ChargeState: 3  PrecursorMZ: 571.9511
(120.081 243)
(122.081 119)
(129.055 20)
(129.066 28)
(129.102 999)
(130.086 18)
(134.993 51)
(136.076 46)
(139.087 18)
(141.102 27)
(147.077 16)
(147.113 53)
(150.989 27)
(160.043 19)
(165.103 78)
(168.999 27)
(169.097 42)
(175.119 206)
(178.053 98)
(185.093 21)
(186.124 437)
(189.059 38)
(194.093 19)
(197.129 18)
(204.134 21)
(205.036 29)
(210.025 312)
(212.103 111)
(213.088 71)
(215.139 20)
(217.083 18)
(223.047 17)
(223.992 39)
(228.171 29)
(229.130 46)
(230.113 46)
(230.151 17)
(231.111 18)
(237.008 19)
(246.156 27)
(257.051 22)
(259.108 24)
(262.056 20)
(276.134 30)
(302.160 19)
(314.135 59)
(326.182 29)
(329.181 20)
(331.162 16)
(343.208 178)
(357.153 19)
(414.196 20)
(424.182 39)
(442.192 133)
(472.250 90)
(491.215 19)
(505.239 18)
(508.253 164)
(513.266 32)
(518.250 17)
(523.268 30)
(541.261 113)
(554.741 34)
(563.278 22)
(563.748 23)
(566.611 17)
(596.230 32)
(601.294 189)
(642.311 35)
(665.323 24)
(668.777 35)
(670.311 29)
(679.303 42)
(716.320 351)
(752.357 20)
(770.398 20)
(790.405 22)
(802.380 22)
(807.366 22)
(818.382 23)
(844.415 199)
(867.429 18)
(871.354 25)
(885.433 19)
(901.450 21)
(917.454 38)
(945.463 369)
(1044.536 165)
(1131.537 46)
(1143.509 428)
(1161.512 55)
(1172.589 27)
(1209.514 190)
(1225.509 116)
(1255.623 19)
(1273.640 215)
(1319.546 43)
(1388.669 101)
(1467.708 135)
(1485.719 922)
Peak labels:
  1485.719 y13
  945.463 y8
  716.320 y6
  1273.640 y11
  175.119 y1
  844.415 y7
  601.294 y5
  343.208 y3
  1044.536 y9
  1467.708 y13-H2O
  442.192 internal-PDTQ
  541.261 internal-PDTQV
  212.103 b2-NH3
  1388.669 y12
  472.250 y4
  314.135 internal-PDT
  229.130 b2
  424.182 b4-NH3
  642.311 internal-PDTQVT
  670.311 b6
  326.182 b3
  1172.589 y10
  246.156 y2
  329.181 internal-TQV
  752.357 b7-NH3
  414.196 y7-NH3++
  1255.623 y11-H2O
Assignment: [Carbamyl]-GKPDTQVTKDEEPAR, probability 85%
PTMs: carbamylation on the N-terminus; Formula: C70H116N22O28; Monoisotopic mass: 1712.8329 Da; Precursor error: -0.9 ppm; Bond coverage: 13 of 14; Protein's organism: Saccharomyces cerevisiae; Order not shown by the fragments: G1-K2

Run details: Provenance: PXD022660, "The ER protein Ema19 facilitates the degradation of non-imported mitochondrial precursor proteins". Species listed for the study: Chlamydomonas reinhardtii and Saccharomyces cerevisiae. Yeast grown in full glucose medium, glass-bead lysis, GFP-Trap pull-down, on-bead trypsin digest, C18 stage tips; 30 cm C18 column, 90 min gradient, Q Exactive HF, data-dependent top15 HCD. Sample conditions: material: cell lysate; medium: full medium with 2% glucose; extract: GFP-Trap co-immunoprecipitation, on-bead tryptic digest. Proteolytic enzyme: trypsin. MS/MS acquired on Q Exactive HF. These are deconvoluted peaks, so an ion of higher charge, the precursor included, can appear at its 1+ m/z.